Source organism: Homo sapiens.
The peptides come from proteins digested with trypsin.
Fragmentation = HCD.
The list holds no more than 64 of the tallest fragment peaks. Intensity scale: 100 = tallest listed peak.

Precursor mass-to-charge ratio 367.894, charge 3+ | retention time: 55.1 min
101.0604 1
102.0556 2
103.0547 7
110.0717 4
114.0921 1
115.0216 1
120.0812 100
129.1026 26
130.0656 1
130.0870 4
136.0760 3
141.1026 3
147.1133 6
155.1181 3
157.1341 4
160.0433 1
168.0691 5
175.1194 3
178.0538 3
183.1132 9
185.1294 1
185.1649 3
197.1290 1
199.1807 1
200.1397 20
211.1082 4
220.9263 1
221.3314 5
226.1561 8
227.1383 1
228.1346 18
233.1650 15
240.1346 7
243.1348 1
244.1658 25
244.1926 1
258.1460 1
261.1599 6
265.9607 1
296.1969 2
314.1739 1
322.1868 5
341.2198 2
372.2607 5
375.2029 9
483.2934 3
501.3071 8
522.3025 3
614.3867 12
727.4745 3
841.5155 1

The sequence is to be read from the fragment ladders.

With a charge of 3+, the precursor at m/z 367.894 amounts to 1100.660 Da as a neutral molecule.

y fragments, read from the C-terminus, starting with one water and one proton (19.018):
y1 147.1133: +128.0955 = K
y2 244.1658: +97.0525 = P
y3 372.2607: +128.0949 = K
y4 501.3071: +129.0464 = E
y5 614.3867: +113.0796 = L/I
y6 727.4745: +113.0878 = L/I
y7 841.5155: +114.0410 = N
From the last y ion to the whole peptide (MH+): 260.15 = maybe F + L/I; order not shown

With a proton (1.007) as the starting point, the b ladder from the N-terminus reads:
b2 261.1599: +260.1526 = maybe F + L/I; order not shown
b3 375.2029: +114.0430 = N

These singly charged ions give only part of the sequence: [gap 260.1526]NLLEKPK. I and L are not distinguished.

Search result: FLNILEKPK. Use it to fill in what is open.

Gap 260.1526 -> FL (260.152)
Whole peptide: calculated 1100.659 Da, measured 1100.660.

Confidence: almost certain
Identified fragments: [(147.1133, "y1"), (244.1658, "y2"), (372.2607, "y3"), (501.3071, "y4"), (614.3867, "y5"), (727.4745, "y6"), (841.5155, "y7"), (261.1599, "b2"), (375.2029, "b3"), (129.1026, "y1-H2O"), (130.0870, "y1-NH3"), (226.1561, "y2-H2O"), (227.1383, "y2-NH3"), (483.2934, "y4-H2O"), (233.1650, "a2"), (200.1397, "LN-CO internal"), (228.1346, "LN internal"), (240.1346, "EK-H2O internal"), (243.1348, "LE internal"), (258.1460, "EK internal"), (341.2198, "LNI internal"), (102.0556, "Imm-E"), (120.0812, "Imm-F")]